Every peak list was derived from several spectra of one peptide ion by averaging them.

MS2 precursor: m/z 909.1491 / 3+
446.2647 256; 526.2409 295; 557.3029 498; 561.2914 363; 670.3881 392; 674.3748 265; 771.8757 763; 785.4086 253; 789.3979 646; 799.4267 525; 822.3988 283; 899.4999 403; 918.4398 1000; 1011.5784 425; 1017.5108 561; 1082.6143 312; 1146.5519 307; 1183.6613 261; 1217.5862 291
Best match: IAQMIIEVIATPEVAEVEDLDATVR [99%]
Formula: C119H201N29O41S | Calculated mass: 2724.4255 Da | Bond coverage: 14 of 24 | Order taken from the database: I1-I5, V8-I9, P12-V14, A22-R25
Peak labels:
  446.2647 y(4)
  561.2914 y(5)
  674.3748 y(6)
  789.3979 y(7)
  918.4398 y(8)
  1017.5108 y(9)
  1146.5519 y(10)
  1217.5862 y(11)
  771.8757 y(14)²⁺
  822.3988 y(15)²⁺
  557.3029 b(5)
  670.3881 b(6)
  799.4267 b(7)
  1011.5784 b(9)
  1082.6143 b(10)
  1183.6613 b(11)
  526.2409 int(PEVAE)

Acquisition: Taxon: Zea mays. MS/MS fragmentation: CID.